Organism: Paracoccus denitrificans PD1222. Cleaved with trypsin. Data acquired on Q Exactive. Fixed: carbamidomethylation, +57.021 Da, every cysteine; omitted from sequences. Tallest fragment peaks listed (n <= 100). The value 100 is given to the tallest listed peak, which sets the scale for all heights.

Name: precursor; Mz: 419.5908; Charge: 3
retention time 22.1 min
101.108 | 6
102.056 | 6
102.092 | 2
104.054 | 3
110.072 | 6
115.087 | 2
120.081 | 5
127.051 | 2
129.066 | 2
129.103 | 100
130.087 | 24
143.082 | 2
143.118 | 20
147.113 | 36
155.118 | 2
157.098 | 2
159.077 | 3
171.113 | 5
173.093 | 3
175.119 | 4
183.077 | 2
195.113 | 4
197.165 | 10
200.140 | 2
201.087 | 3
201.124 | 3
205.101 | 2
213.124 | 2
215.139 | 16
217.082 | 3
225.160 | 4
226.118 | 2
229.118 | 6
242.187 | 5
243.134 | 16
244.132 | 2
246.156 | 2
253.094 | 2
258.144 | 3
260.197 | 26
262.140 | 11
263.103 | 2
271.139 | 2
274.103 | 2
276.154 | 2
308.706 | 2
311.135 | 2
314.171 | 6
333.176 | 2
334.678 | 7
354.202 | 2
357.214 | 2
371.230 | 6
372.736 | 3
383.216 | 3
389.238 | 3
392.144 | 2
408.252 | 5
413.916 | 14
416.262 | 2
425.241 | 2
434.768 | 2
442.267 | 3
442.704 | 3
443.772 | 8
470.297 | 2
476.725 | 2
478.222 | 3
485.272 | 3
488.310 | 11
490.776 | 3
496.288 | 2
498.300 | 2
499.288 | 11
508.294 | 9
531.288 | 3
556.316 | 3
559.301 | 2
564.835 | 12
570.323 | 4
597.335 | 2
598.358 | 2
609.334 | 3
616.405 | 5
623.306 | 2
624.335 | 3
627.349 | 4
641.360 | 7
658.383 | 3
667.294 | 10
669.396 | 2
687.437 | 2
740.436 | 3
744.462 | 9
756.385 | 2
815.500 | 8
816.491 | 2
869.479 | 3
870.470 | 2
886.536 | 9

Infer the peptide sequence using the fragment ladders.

The precursor's neutral mass is 1255.751 Da, given m/z 419.5908 and charge 3+.

y ladder, starting at 19.018 for water plus a proton, read from the C-terminus:
y1 147.113: +128.095 = K
y2 260.197: +113.084 = L/I
y3 389.238: +129.041 = E
y4 488.310: +99.072 = V
y5 616.405: +128.095 = K
y6 687.437: +71.032 = A
y7 744.462: +57.025 = G
y8 815.500: +71.038 = A
y9 886.536: +71.036 = A
From the last y ion up to MH+: 370.22 = a gap that this step does not resolve

Reading from the N-terminal end, the b series starts at a proton (1.007):
b2 242.187: +241.180 = possibly K + L/I (order not shown)
b3 371.230: +129.043 = E
b4 442.267: +71.037 = A
b 570.323: +128.056 = possibly Q, or A + G (order not shown)
b 641.360: +71.037 = A

The steps fix <241.180>EAAGAKVELK, where a mass stands for residues that they leave open. Leu and Ile weigh the same, so both are written L.

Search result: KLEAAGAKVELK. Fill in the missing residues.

241.180: KL, 241.179 by calculation
Its calculated mass is 1255.750 Da, and the precursor gives 1255.751.

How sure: 0.99
Matched peaks: 101.108 a1, 102.056 imm(E), 115.087 int AA-CO, 129.066 int AG, 129.103 y1-H2O, 130.087 y1-NH3, 143.082 int AA, 147.113 y1, 173.093 int EA-CO, 183.077 int EA-H2O, 200.140 int AK, 201.087 int EA, 201.124 int VE-CO, 213.124 b4-NH3²⁺, 215.139 int LE-CO, 225.160 b2-NH3, 229.118 int VE, 242.187 b2, 243.134 int LE, 260.197 y2, 271.139 int AAGA, 308.706 y5²⁺, 314.171 int LEA, 354.202 b3-NH3, 357.214 int KVE, 371.230 b3, 372.736 y7²⁺, 389.238 y3, 408.252 y8²⁺, 413.916 precursor-NH3³⁺, 425.241 b4-NH3, 434.768 b9²⁺, 442.267 b4, 443.772 y9²⁺, 470.297 y4-H2O, 488.310 y4, 490.776 b10-NH3²⁺, 499.288 b10²⁺, 508.294 y10²⁺, 564.835 y11²⁺, 570.323 b6, 616.405 y5, 624.335 b7-NH3, 641.360 b7, 687.437 y6, 744.462 y7, 815.500 y8, 886.536 y9